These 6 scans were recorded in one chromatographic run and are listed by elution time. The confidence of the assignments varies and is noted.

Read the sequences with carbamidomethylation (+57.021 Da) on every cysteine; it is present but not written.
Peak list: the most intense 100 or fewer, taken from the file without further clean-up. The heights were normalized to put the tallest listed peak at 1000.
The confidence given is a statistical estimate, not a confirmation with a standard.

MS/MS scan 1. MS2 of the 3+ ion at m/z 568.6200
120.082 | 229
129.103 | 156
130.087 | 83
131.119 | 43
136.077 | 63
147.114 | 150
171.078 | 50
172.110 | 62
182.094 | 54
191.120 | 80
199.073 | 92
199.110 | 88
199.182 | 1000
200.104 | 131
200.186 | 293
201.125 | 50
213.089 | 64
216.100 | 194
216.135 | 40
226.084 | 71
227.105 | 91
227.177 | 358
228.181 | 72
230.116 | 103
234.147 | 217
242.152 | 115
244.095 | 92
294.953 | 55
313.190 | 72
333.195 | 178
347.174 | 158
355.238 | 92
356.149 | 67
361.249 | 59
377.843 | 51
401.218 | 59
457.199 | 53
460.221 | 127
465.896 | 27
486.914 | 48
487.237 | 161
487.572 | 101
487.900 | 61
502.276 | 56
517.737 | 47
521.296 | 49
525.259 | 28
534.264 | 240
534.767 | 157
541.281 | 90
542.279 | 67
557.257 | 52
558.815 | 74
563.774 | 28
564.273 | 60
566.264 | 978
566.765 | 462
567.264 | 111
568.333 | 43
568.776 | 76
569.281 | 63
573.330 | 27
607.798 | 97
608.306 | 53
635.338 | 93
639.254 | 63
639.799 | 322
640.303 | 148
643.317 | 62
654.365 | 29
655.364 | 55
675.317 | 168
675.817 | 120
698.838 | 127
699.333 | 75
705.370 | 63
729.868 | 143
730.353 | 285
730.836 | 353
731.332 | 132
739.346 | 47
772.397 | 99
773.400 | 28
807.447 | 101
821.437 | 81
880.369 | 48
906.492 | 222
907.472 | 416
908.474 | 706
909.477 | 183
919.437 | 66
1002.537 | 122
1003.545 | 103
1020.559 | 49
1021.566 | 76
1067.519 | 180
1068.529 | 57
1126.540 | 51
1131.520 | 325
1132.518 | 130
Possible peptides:
  ILQAFPDM(+15.99)HNSSISK 90%
Chemical formula: C74H118N20O24S
Backbone bonds with an ion: 11 of 14
Species: Homo sapiens
Measured neutral mass: 1702.838 Da
Fragment ions: 120.082 (immonium F) | 129.103 (y1-H2O) | 130.087 (y1-NH3) | 147.114 (y1) | 172.110 (internal QA-CO) | 199.182 (a2) | 200.104 (internal QA) | 200.186 (a2 13C) | 201.125 (internal SI) | 213.089 (internal PD) | 216.135 (y2-H2O) | 227.177 (b2) | 228.181 (b2 13C) | 234.147 (y2) | 242.152 (internal LQ) | 313.190 (internal LQA) | 347.174 (internal QAF) | 355.238 (b3) | 460.221 (y8²⁺) | 517.737 (y9²⁺) | 521.296 (y5) | 534.264 (y10-CH4SO²⁺) | 534.767 (y10-CH4SO²⁺ 13C) | 557.257 (y10-H2O²⁺) | 566.264 (y10²⁺) | 566.765 (y10²⁺ 13C) | 567.264 (y10²⁺ 13C2) | 607.798 (y11-CH4SO²⁺) | 635.338 (y6) | 639.799 (y11²⁺) | 640.303 (y11²⁺ 13C) | 643.317 (y12-CH4SO²⁺) | 675.317 (y12²⁺) | 675.817 (y12²⁺ 13C) | 730.836 (y13-NH3²⁺) | 731.332 (y13-NH3²⁺ 13C) | 739.346 (y13²⁺) | 772.397 (y7) | 773.400 (y7 13C) | 919.437 (y8) | 1067.519 (y10-CH4SO) | 1068.529 (y10-CH4SO 13C) | 1131.520 (y10) | 1132.518 (y10 13C)

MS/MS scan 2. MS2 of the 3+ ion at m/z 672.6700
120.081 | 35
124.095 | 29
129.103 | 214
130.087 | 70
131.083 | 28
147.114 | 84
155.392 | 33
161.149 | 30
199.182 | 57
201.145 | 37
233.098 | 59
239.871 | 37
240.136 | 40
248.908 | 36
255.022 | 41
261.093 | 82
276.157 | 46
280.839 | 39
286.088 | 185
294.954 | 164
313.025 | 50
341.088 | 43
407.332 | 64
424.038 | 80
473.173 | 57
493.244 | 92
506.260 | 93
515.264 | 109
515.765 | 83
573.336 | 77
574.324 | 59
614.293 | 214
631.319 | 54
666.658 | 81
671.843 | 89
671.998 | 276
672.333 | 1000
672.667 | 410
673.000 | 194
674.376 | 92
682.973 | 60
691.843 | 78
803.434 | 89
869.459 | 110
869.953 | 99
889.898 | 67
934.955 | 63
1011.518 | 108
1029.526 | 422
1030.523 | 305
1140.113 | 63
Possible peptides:
  MEELIKNEPEETPSIEK 90%
Chemical formula: C86H142N20O33S
Backbone bonds with an ion: 7 of 16
Species: Homo sapiens
Measured neutral mass: 2014.988 Da
Fragment ions: 129.103 (y1-H2O) | 130.087 (y1-NH3) | 147.114 (y1) | 233.098 (a2) | 261.093 (b2) | 276.157 (y2) | 506.260 (y9-H2O²⁺) | 515.264 (y9²⁺) | 515.765 (y9²⁺ 13C) | 573.336 (y5) | 666.658 (parent-H2O³⁺) | 672.667 (parent³⁺) | 673.000 (parent³⁺ 13C) | 674.376 (y6) | 691.843 (y12-H2O²⁺) | 803.434 (y7) | 869.459 (y15-H2O²⁺) | 869.953 (y15-H2O²⁺ 13C) | 1011.518 (y9-H2O) | 1029.526 (y9) | 1030.523 (y9 13C)

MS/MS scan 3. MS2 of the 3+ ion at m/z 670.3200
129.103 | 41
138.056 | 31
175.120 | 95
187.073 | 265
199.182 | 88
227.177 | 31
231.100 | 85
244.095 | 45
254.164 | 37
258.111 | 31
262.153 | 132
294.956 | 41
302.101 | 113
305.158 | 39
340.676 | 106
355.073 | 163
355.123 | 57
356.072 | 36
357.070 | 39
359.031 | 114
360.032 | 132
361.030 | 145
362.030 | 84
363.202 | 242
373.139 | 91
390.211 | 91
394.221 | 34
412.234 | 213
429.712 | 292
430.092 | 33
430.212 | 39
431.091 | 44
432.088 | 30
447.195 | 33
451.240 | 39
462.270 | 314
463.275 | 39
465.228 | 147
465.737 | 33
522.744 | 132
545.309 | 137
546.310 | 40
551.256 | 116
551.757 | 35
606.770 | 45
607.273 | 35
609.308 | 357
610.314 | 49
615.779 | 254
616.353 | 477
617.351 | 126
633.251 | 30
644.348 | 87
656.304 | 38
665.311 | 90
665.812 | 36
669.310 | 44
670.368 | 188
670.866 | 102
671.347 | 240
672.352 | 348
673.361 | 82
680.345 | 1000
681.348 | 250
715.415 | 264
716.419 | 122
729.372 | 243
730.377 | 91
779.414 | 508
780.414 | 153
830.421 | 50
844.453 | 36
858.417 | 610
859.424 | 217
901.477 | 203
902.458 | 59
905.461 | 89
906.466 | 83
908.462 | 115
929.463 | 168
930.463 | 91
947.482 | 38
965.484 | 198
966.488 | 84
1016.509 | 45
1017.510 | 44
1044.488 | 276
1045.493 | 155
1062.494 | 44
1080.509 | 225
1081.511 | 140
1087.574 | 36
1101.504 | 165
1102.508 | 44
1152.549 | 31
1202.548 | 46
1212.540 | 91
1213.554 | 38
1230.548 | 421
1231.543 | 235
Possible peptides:
  RPASPYGEADGEVAM(+15.99)VTSR 90%
Chemical formula: C83H133N25O31S
Backbone bonds with an ion: 15 of 18
Species: Homo sapiens
Measured neutral mass: 2007.938 Da
Fragment ions: 175.120 (y1) | 187.073 (internal GE) | 244.095 (internal ADG) | 254.164 (b2) | 258.111 (internal GEA) | 262.153 (y2) | 302.101 (internal DGE) | 305.158 (y5²⁺) | 340.676 (y6²⁺) | 363.202 (y3) | 373.139 (internal GEAD) | 390.211 (y7²⁺) | 394.221 (b4-H2O) | 412.234 (b4) | 429.712 (b8²⁺) | 430.212 (b8²⁺ 13C) | 447.195 (internal PYGE) | 462.270 (y4) | 463.275 (y4 13C) | 465.228 (b9²⁺) | 522.744 (b10²⁺) | 545.309 (y5-CH4SO) | 546.310 (y5-CH4SO 13C) | 551.256 (b11²⁺) | 551.757 (b11²⁺ 13C) | 606.770 (b12-H2O²⁺) | 607.273 (b12-H2O²⁺ 13C) | 609.308 (y5) | 610.314 (y5 13C) | 615.779 (b12²⁺) | 656.304 (b13-H2O²⁺) | 665.311 (b13²⁺) | 665.812 (b13²⁺ 13C) | 672.352 (b6) | 673.361 (b6 13C) | 680.345 (y6) | 681.348 (y6 13C) | 715.415 (y7-CH4SO) | 716.419 (y7-CH4SO 13C) | 729.372 (b7) | 730.377 (b7 13C) | 779.414 (y7) | 780.414 (y7 13C) | 830.421 (a8) | 858.417 (b8) | 859.424 (b8 13C) | 901.477 (y9-CH4SO) | 908.462 (y8) | 929.463 (b9) | 930.463 (b9 13C) | 965.484 (y9) | 966.488 (y9 13C) | 1016.509 (y10-CH4SO) | 1017.510 (y10-CH4SO 13C) | 1044.488 (b10) | 1045.493 (b10 13C) | 1062.494 (y10-H2O) | 1080.509 (y10) | 1081.511 (y10 13C) | 1101.504 (b11) | 1102.508 (b11 13C) | 1202.548 (a12) | 1212.540 (b12-H2O) | 1230.548 (b12) | 1231.543 (b12 13C)

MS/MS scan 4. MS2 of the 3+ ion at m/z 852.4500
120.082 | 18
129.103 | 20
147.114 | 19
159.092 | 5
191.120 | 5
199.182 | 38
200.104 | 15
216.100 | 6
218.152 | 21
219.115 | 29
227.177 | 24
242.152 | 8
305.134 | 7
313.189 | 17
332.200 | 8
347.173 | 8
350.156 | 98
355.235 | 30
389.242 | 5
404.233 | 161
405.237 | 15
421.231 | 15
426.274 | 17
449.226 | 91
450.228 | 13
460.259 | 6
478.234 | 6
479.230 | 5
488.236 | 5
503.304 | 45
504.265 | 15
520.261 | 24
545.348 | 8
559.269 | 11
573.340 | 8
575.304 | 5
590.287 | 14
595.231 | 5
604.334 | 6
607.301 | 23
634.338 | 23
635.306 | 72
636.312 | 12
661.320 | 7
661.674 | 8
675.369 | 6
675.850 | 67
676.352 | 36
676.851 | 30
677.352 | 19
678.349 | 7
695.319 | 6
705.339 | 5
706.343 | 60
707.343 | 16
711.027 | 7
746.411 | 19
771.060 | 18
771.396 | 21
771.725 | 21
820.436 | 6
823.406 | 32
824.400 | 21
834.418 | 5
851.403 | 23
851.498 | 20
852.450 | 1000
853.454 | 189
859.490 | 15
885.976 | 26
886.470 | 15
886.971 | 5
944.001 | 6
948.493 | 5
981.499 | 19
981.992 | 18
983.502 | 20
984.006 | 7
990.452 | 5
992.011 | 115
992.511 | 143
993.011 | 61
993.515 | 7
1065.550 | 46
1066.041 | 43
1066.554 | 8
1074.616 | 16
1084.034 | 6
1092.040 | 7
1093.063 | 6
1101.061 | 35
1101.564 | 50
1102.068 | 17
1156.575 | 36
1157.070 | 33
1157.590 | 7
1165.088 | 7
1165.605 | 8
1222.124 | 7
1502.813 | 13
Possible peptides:
  ILQAFPDMHNSNISKILGSRWK 90%
Chemical formula: C115H183N33O31S
Backbone bonds with an ion: 6 of 21
Measured neutral mass: 2554.328 Da
Fragment ions: 120.082 (immonium F) | 129.103 (y1-H2O) | 147.114 (y1) | 159.092 (immonium W) | 199.182 (a2) | 227.177 (b2) | 313.189 (internal LQA) | 347.173 (internal QAF) | 355.235 (b3) | 426.274 (b4) | 460.259 (internal LQAF) | 545.348 (a5) | 573.340 (b5) | 595.231 (internal PDMHN) | 885.976 (y15²⁺) | 886.470 (y15²⁺ 13C) | 886.971 (y15²⁺ 13C2) | 981.499 (b18-H2O²⁺) | 983.502 (y17-NH3²⁺) | 984.006 (y17-NH3²⁺ 13C) | 992.011 (y17²⁺) | 992.511 (y17²⁺ 13C) | 993.011 (y17²⁺ 13C2) | 993.515 (y17²⁺ 13C3) | 1065.550 (y18²⁺) | 1101.061 (y19²⁺) | 1101.564 (y19²⁺ 13C) | 1102.068 (y19²⁺ 13C2) | 1156.575 (y20-NH3²⁺) | 1157.070 (y20-NH3²⁺ 13C) | 1165.088 (y20²⁺)

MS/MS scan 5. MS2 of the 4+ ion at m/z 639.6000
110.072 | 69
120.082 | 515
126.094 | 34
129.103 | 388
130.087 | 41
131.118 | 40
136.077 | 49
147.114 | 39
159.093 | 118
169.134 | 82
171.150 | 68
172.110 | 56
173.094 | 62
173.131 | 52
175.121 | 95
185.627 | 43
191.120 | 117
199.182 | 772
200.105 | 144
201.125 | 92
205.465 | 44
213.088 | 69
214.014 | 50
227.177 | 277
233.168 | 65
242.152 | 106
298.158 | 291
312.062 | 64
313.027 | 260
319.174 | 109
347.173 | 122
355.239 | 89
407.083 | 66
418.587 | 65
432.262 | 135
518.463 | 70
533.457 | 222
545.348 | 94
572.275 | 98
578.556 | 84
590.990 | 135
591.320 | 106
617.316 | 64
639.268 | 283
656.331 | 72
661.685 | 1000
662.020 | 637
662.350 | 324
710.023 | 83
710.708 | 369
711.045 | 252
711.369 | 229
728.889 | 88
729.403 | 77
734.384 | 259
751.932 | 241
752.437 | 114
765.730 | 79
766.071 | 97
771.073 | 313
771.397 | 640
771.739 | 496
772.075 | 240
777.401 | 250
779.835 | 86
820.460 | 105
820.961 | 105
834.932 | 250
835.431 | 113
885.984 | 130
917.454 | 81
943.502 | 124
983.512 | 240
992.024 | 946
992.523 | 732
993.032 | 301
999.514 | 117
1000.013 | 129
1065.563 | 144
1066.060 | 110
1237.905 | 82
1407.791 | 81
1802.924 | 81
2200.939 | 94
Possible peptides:
  ILQAFPDMHNSNISKILGSRWK 90%
Chemical formula: C115H183N33O31S
Backbone bonds with an ion: 9 of 21
Measured neutral mass: 2554.371 Da
Fragment ions: 110.072 (immonium H) | 120.082 (immonium F) | 129.103 (y1-H2O) | 130.087 (y1-NH3) | 147.114 (y1) | 159.093 (immonium W) | 172.110 (internal QA-CO) | 173.131 (internal IS-CO) | 199.182 (a2) | 200.105 (internal QA) | 201.125 (internal IS) | 213.088 (internal PD) | 227.177 (b2) | 242.152 (internal LQ) | 347.173 (internal QAF) | 355.239 (b3) | 590.990 (y15³⁺) | 591.320 (y15³⁺ 13C) | 661.685 (y17³⁺) | 662.020 (y17³⁺ 13C) | 662.350 (y17³⁺ 13C2) | 710.708 (y18³⁺) | 711.045 (y18³⁺ 13C) | 729.403 (y6-NH3) | 734.384 (y19³⁺) | 751.932 (y13²⁺) | 752.437 (y13²⁺ 13C) | 820.460 (y14²⁺) | 820.961 (y14²⁺ 13C) | 885.984 (y15²⁺) | 943.502 (y16²⁺) | 983.512 (y17-NH3²⁺) | 992.024 (y17²⁺) | 992.523 (y17²⁺ 13C) | 993.032 (y17²⁺ 13C2) | 1065.563 (y18²⁺) | 1066.060 (y18²⁺ 13C)

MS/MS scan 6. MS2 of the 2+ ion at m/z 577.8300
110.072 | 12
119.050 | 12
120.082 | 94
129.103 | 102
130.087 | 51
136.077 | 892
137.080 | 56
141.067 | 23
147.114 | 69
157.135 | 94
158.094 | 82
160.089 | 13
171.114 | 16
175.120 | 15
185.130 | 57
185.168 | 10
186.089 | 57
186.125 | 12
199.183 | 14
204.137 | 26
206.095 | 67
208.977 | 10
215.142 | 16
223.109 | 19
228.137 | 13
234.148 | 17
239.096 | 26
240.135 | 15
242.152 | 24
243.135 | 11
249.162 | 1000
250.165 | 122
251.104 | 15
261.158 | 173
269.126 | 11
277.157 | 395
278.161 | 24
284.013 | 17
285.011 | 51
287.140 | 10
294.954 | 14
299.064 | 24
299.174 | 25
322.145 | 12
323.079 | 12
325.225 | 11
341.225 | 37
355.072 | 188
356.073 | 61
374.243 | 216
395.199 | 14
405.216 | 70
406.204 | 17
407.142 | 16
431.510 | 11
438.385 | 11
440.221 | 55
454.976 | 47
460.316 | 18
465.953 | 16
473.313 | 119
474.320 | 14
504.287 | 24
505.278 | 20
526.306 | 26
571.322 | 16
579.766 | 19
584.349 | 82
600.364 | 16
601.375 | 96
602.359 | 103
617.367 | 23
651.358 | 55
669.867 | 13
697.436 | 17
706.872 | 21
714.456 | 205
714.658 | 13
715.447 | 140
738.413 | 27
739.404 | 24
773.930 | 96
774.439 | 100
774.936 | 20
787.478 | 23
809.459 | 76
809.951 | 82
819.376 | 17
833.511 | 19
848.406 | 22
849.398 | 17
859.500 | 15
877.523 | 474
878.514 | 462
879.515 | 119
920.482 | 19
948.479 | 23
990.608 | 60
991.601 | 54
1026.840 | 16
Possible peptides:
  YLYLQVLGGK isolated at M+1 75%
  YLYLQ(+0.98)VLGGK 10%
The 1 Da shift has two readings: isotope or deamidation.
Species: Homo sapiens
Measured neutral mass: 1153.645 Da (M+1 peak)
Fragment ions (top candidate): 129.103 (y1-H2O) | 130.087 (y1-NH3) | 136.077 (immonium Y) | 137.080 (immonium Y 13C) | 147.114 (y1) | 171.114 (internal LG) | 186.125 (y2-H2O) | 204.137 (y2) | 228.137 (internal QV) | 242.152 (internal LQ) | 249.162 (a2) | 250.165 (a2 13C) | 261.158 (y3) | 277.157 (b2) | 278.161 (b2 13C) | 374.243 (y4) | 405.216 (internal YLQ) | 440.221 (b3) | 473.313 (y5) | 474.320 (y5 13C) | 504.287 (internal YLQV) | 584.349 (y6-NH3) | 601.375 (y6) | 697.436 (y7-NH3) | 714.456 (y7) | 877.523 (y8) | 990.608 (y9)

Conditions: The sample was obtained from Homo sapiens. The digest was prepared with trypsin. Fragmentation = HCD.